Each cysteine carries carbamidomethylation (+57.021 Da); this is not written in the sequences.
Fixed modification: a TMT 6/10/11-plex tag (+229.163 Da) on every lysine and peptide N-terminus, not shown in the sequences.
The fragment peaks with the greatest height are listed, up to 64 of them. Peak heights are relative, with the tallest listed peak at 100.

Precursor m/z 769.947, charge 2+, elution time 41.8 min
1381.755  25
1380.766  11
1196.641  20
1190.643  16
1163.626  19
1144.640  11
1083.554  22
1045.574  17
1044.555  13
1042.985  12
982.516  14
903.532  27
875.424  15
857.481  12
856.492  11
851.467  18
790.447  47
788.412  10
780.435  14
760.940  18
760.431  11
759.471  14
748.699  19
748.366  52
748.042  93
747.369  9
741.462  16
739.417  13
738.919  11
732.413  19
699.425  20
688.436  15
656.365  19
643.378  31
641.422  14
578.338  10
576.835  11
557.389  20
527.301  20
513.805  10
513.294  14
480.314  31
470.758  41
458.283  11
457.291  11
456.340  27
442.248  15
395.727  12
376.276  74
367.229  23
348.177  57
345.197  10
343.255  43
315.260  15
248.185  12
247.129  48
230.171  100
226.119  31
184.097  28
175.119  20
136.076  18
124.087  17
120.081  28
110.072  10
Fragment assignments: 376.28 -> y1 +K; 578.34 -> y3 +SD; 780.44 -> y5 +TT; 851.47 -> y6 +A; 982.52 -> y7 +M; 1083.55 -> y8 +T; 1196.64 -> y9 +L; 343.26 -> b1 +L; 456.34 -> b2 +L; 557.39 -> b3 +T; 688.44 -> b4 +M; 759.47 -> b5 +A; 1163.63 -> b9; 741.46 -> b5-H2O; 315.26 -> a1; 760.94 -> precursor-H2O²⁺; 230.17 -> intact tag
Best match: LLTMATTSDK
Posterior probability: 99%
Mods: only the fixed ones | Chemical formula: C61[13C]8H121N13[15N]2O21S | Monoisotopic mass: 1537.8791 Da | Bond coverage: 7 of 9 | Neutral mass: 1537.879 Da | Peptide ends: one end was not made by the enzyme

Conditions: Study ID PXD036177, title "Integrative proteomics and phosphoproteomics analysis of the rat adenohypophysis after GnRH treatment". Sample organism: Rattus norvegicus. Recorded for this sample: material: adenohypophysis; multiplexed conditions: negative control and GnRH (gonadorelin) treated. Protein cleavage by trypsin. Instrument: Q Exactive HF, HCD.